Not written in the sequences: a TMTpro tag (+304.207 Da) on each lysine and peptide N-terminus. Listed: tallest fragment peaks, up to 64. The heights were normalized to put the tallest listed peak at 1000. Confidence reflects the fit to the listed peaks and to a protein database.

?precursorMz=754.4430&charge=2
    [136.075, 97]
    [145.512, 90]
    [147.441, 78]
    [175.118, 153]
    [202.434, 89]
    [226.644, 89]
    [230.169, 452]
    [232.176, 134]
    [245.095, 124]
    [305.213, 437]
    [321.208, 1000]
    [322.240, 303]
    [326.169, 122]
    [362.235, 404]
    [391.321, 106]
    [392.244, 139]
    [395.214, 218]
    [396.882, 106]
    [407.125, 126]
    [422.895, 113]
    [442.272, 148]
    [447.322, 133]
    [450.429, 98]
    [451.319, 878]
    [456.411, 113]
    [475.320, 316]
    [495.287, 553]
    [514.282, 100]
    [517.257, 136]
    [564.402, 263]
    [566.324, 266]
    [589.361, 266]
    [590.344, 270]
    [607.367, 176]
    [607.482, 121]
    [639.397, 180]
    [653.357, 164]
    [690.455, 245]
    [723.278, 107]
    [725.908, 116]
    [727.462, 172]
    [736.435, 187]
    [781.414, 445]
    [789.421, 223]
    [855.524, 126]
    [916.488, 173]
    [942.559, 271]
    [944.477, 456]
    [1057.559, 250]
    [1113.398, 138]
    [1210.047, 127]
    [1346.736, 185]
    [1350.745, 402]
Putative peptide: W(+3.99)ASQYLK
Confidence in the match: highly likely
Alternatives: -
Mods: oxidation to kynurenine on W1
Calculated monoisotopic mass: 1506.8692 Da
Precursor mass error: +1.5 ppm
Bonds covered: 6 of 6
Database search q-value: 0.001
Species: Mus musculus
Precursor neutral mass: 1506.871 Da
Matched peaks: immonium Y at 136.075 | intact tag at 305.213 | y1 at 451.319 | b1 at 495.287 | y2 at 564.402 | b2 at 566.324 | b3 at 653.357 | y3 at 727.462 | b4 at 781.414 | y4 at 855.524 | a5 at 916.488 | y5 at 942.559 | b5 at 944.477 | b6 at 1057.559

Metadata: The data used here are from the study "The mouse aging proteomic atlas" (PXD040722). The sample was sourced from Mus musculus. The sample: strain: C57BL/6J; genotype: wild type; mixed in run: ages 6, 15, 24 and 30 months. Protease used: trypsin. Acquisition was done on Orbitrap Fusion Lumos.